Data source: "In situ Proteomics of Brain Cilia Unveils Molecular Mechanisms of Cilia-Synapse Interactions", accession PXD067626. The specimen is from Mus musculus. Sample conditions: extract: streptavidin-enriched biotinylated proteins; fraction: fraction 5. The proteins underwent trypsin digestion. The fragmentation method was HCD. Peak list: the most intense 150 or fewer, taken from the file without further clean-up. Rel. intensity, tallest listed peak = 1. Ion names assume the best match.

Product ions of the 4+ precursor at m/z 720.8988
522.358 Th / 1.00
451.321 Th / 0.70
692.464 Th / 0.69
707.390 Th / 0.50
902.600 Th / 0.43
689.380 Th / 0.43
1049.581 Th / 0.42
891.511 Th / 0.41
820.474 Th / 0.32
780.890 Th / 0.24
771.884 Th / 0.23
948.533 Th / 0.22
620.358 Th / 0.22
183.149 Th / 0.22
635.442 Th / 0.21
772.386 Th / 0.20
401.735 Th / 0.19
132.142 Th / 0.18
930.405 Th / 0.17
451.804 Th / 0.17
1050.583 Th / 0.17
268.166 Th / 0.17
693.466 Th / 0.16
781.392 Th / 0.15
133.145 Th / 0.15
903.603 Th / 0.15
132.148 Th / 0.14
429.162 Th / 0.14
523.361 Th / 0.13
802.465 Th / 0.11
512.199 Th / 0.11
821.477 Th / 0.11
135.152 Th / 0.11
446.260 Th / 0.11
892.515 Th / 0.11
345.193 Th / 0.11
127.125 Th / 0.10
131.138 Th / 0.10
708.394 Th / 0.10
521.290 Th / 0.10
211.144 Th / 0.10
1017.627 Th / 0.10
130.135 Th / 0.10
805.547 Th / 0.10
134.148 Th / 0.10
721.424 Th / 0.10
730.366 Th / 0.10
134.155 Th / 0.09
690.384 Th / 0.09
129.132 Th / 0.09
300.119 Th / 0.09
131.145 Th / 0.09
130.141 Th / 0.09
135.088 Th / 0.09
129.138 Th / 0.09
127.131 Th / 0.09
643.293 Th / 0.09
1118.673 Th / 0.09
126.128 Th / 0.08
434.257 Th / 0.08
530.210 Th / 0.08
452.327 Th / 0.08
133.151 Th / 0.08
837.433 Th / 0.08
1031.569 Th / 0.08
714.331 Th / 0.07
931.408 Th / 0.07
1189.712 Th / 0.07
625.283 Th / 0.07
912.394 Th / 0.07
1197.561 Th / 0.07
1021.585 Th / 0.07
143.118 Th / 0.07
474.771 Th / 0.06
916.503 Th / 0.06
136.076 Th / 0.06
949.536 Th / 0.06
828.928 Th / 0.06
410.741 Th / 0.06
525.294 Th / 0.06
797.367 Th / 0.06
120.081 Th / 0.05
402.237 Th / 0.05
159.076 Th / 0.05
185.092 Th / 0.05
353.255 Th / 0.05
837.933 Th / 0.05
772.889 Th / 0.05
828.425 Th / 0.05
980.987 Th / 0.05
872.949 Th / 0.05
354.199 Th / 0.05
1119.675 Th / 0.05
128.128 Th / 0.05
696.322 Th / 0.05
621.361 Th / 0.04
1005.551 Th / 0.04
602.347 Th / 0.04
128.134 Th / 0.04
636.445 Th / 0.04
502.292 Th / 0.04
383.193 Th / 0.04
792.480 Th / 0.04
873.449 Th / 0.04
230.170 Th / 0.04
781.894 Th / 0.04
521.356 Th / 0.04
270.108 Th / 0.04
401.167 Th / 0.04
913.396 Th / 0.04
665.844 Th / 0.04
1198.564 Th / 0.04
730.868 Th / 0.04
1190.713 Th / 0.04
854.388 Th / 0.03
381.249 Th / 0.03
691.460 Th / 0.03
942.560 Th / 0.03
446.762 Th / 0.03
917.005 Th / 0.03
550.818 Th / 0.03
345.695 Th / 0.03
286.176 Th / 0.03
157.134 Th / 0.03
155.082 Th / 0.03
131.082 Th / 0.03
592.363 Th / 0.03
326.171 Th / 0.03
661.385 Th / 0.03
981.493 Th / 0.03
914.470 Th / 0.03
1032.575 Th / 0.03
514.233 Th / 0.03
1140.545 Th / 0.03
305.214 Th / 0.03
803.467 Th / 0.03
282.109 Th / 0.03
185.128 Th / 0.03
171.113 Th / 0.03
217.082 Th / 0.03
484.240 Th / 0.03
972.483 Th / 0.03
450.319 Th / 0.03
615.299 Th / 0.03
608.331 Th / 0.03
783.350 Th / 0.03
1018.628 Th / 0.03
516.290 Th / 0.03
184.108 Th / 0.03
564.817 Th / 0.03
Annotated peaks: 451.321 is y1, 522.358 is y2, 635.442 is y3, 692.464 is y4, 805.547 is y5, 902.600 is y6, 451.804 is y6²⁺, 1017.627 is y7, 1118.673 is y8, 1189.712 is y9, 916.503 is y15²⁺, 434.257 is b1, 521.290 is b2, 620.358 is b3, 707.390 is b4, 820.474 is b5, 891.511 is b6, 948.533 is b7, 1049.581 is b8, 602.347 is b3-H2O, 689.380 is b4-H2O, 802.465 is b5-H2O, 1031.569 is b8-H2O, 592.363 is a3, 792.480 is a5, 1021.585 is a8, 131.082 is int(GT-CO), 143.118 is int(LG-CO), 157.134 is int(LA-CO), 159.076 is int(GT), 171.113 is int(LG), 183.149 is int(PL-CO), 185.092 is int(PS), 185.128 is int(LA), 211.144 is int(PL), 217.082 is int(TD), 268.166 is int(PLG), 282.109 is int(PSD-H2O), 286.176 is int(TLA), 300.119 is int(PSD), 326.171 is int(DPL), 381.249 is int(PLGL), 383.193 is int(DPLG), 401.167 is int(TPSD), 429.162 is int(PSDE), 530.210 is int(PSDET), 643.293 is int(PSDETL), 305.214 is tag ion, 126.128 is reporter, 127.125 is reporter, 127.131 is reporter, 128.128 is reporter, 128.134 is reporter, 129.132 is reporter, 129.138 is reporter, 130.135 is reporter, 130.141 is reporter, 131.138 is reporter, 131.145 is reporter, 132.142 is reporter, 132.148 is reporter, 133.145 is reporter, 133.151 is reporter, 134.148 is reporter, 134.155 is reporter, 135.152 is reporter, 452.327 is y1 13C, 523.361 is y2 13C, 621.361 is b3 13C, 636.445 is y3 13C, 690.384 is b4-H2O 13C, 693.466 is y4 13C, 708.394 is b4 13C, 803.467 is b5-H2O 13C, 821.477 is b5 13C, 892.515 is b6 13C, 903.603 is y6 13C, 917.005 is y15²⁺ 13C, 949.536 is b7 13C, 1018.628 is y7 13C, 1032.575 is b8-H2O 13C, 1050.583 is b8 13C, 1119.675 is y8 13C, 1190.713 is y9 13C
Proposed sequence: [TMTpro]-ESVSLAGTPSDETLATDPLGLAK[TMTpro] (99%)
Molecular formula: C113[13C]14H212N26[15N]4O44; Theoretical neutral mass: 2879.5625 Da; Share of listed intensity explained: 73%; Bond coverage: 17 of 22; From protein: Liprin-alpha-3 (Ppfia3, P60469); Residues: 785-807; Taxon: Mus musculus; Precursor neutral mass: 2879.566 Da; Residues whose order the peaks leave open: P9-L14